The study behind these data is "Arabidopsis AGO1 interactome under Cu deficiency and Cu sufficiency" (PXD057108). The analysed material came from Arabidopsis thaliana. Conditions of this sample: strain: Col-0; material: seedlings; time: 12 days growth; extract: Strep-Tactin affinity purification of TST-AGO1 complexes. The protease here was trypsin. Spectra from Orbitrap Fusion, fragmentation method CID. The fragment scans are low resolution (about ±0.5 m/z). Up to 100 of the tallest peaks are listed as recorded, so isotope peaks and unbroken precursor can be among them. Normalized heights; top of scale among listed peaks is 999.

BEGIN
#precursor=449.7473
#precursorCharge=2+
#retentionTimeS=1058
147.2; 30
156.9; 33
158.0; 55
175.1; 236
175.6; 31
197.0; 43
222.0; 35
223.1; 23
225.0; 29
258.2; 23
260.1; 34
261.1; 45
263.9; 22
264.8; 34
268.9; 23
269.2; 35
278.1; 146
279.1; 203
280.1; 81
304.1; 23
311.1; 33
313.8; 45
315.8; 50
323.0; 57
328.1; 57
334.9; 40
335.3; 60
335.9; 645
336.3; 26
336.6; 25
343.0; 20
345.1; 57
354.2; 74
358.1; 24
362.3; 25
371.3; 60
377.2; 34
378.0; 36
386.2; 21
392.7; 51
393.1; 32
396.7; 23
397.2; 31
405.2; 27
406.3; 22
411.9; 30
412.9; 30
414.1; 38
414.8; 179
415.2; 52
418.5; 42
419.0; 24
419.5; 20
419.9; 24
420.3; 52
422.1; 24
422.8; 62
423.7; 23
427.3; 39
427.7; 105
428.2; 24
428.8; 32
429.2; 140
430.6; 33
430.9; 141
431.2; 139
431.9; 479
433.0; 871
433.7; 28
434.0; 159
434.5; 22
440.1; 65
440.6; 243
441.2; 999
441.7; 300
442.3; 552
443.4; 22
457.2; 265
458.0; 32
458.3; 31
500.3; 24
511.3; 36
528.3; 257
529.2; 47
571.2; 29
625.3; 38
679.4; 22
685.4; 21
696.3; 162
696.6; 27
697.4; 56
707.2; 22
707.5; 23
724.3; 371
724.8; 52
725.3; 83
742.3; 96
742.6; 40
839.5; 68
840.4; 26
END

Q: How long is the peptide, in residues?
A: Number of residues: 8.

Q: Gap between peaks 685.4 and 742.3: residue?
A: Taking the difference yields 56.9, in agreement with glycine (G), residue mass 57.0.

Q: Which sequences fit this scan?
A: RGNEAPVR [0.99]

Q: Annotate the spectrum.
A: [(175.1, "y1"), (197.0, "b2-NH3"), (311.1, "b3-NH3"), (328.1, "b3"), (371.3, "y3"), (429.2, "a4"), (440.6, "precursor-H2O++"), (457.2, "b4"), (528.3, "b5"), (529.2, "b5 isotope"), (625.3, "b6"), (685.4, "y6"), (696.3, "a7"), (724.3, "b7"), (742.3, "y7")]

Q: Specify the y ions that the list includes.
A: y1, y3, y6 and y7.

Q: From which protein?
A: Protein ESSENTIAL FOR POTEXVIRUS ACCUMULATION 1 (EXA1, Q9FMM3), residues 430 to 437; it is shared, with other genes numbering 4.

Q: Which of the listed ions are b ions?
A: b3, b4, b5, b6 and b7.